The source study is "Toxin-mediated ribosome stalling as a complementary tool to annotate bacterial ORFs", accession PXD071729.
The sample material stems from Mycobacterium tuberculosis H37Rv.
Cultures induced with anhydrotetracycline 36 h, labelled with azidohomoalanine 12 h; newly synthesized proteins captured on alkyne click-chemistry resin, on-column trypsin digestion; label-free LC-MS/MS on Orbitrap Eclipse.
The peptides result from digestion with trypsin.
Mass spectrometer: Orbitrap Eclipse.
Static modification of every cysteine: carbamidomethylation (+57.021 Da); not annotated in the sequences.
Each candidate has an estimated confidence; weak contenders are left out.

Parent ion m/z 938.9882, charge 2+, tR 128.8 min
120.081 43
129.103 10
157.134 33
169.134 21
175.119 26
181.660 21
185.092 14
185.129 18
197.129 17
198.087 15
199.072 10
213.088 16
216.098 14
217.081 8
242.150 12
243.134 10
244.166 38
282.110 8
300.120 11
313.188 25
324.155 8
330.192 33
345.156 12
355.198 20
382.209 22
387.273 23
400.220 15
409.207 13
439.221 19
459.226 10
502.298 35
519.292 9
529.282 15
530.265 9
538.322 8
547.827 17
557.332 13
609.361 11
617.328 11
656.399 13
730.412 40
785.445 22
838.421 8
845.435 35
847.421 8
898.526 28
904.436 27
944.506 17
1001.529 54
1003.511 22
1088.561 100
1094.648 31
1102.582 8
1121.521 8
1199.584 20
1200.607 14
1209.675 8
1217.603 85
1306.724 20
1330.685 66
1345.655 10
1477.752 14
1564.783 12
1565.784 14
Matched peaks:
120.081 → immonium F
157.134 → a2
175.119 → y1
185.129 → b2
198.087 → int(QS-H2O)
199.072 → int(ES-H2O)
216.098 → int(QS)
217.081 → int(ES)
242.150 → int(IQ)
243.134 → int(LE)
313.188 → b3
382.209 → b4-H2O
387.273 → y3
400.220 → b4
502.298 → y4
529.282 → b5-H2O
530.265 → b5-NH3
617.328 → y5
730.412 → y6
838.421 → y15-NH3 2+
845.435 → y7
944.506 → y8
1001.529 → y9
1088.561 → y10
1199.584 → y11-H2O
1217.603 → y11
1330.685 → y12
1477.752 → y13
1564.783 → y14
1565.784 → y14 M+1
Interpretation: AIQSFLESGVDLDDVLR, 99%
Modifications: none; Precursor error: +2.2 ppm; Bond coverage: 14 of 16; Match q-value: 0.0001; Organism: Mycobacterium tuberculosis; Order taken from the database: A1-I2, V15-L16